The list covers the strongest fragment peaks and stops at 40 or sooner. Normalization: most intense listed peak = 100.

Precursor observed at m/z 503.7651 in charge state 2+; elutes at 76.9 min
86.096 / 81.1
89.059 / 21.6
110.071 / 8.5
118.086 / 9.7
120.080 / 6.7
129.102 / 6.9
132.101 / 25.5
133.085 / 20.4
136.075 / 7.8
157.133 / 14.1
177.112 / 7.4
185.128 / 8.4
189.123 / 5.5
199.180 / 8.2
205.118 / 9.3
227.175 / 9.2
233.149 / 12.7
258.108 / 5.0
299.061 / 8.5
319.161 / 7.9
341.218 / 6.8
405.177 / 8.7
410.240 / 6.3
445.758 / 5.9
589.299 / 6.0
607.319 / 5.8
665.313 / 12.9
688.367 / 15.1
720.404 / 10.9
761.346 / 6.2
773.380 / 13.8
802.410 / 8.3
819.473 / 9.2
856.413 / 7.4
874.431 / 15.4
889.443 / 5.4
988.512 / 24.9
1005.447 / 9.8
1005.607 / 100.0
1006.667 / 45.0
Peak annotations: {"immonium L/I": 86.096, "y1": 118.086, "immonium F": 120.080, "a2": 157.133, "b2": 185.128, "y2": 205.118, "y3": 319.161, "int(EQF)": 405.177, "b5": 589.299, "b6": 688.367, "b7": 802.410, "b8": 889.443}
Leading candidate: ALEQFVNSV 0.99
Formula: C45H71N11O15; Mass error: +2.5 ppm; Backbone bonds with an ion: 5 of 8; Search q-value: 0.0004; Neutral mass: 1005.516 Da; Residues whose order the peaks leave open: A1-L2, E3-F5

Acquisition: Source organism: Homo sapiens. Experimental condition: run type: fraction series; strain: SK-N-MC expressing HLA-A*02:01; material: cells; health: Ewing sarcoma; treatment: untreated; extract: HLA class I peptides (bb7.2 immunoprecipitation); fraction: 2. Digestion: none; peptides measured without protease treatment. Source instrument: Orbitrap Fusion.